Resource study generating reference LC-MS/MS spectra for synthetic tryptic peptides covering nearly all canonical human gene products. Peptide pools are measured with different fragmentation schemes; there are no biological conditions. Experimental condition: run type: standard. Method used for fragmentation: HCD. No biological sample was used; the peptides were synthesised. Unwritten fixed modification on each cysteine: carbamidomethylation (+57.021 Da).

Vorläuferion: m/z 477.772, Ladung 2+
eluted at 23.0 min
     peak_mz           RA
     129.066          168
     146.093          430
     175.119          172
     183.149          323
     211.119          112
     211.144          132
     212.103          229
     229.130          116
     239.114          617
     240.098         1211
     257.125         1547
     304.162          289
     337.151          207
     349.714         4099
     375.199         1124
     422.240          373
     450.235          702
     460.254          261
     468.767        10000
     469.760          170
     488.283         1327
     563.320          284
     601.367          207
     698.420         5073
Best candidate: QQPILAER (confident, 99%)
PTMs: none
Monoisotopic mass: 953.5294 Da
Intensity explained: 94%
Measured neutral mass: 953.529 Da
Order taken from the database: none
Fragment matches: {"y1": 175.119, "int PI-CO": 183.149, "int PI": 211.144, "a2": 229.130, "b2-H2O": 239.114, "b2-NH3": 240.098, "b2": 257.125, "y2": 304.162, "b3-NH3": 337.151, "y6²⁺": 349.714, "y3": 375.199, "b4-NH3": 450.235, "precursor-H2O²⁺": 468.767, "y4": 488.283, "b5-NH3": 563.320, "y5": 601.367, "y6": 698.420}